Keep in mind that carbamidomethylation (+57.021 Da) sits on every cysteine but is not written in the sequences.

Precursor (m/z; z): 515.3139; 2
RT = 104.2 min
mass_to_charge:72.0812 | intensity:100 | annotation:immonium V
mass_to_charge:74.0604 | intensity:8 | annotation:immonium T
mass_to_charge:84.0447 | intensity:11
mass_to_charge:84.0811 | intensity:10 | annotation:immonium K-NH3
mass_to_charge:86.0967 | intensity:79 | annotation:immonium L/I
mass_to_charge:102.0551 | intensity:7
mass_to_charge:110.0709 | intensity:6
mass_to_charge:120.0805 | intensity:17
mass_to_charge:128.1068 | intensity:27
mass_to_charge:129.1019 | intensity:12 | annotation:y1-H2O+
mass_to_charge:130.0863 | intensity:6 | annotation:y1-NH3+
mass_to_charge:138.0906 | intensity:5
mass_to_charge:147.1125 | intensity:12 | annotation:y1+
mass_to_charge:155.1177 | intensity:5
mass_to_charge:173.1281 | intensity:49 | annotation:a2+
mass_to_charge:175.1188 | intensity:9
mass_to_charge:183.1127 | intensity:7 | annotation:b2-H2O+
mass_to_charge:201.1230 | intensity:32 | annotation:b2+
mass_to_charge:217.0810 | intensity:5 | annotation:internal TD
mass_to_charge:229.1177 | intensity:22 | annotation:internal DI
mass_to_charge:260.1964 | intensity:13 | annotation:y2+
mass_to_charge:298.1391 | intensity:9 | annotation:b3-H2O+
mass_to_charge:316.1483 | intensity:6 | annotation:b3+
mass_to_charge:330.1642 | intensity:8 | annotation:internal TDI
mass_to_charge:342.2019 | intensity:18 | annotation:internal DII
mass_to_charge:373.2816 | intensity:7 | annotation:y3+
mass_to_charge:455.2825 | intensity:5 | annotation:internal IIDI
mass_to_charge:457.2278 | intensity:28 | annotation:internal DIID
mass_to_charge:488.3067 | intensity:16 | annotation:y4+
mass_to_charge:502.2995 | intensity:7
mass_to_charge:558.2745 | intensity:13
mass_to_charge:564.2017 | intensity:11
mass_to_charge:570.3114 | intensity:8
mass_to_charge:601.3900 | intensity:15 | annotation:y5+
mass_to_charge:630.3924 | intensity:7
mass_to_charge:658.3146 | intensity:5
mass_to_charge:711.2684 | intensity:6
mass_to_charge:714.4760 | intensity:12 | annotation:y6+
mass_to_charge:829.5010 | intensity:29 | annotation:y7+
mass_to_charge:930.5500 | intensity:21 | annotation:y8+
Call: VTDIIDIIK - 99%
Elemental formula: C47H84N10O15
Calculated mass: 1028.6118 Da
Explained intensity: 79%
Observed mass: 1028.613 Da
Stretches of unproven order: none

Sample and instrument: Species of origin: Mytilus edulis. Experimental condition: material: digestive gland mitochondria; extract: phosphoprotein enrichment; treatment: normoxic control. Peptides were generated by digestion with trypsin. The instrument in this experiment was Q Exactive.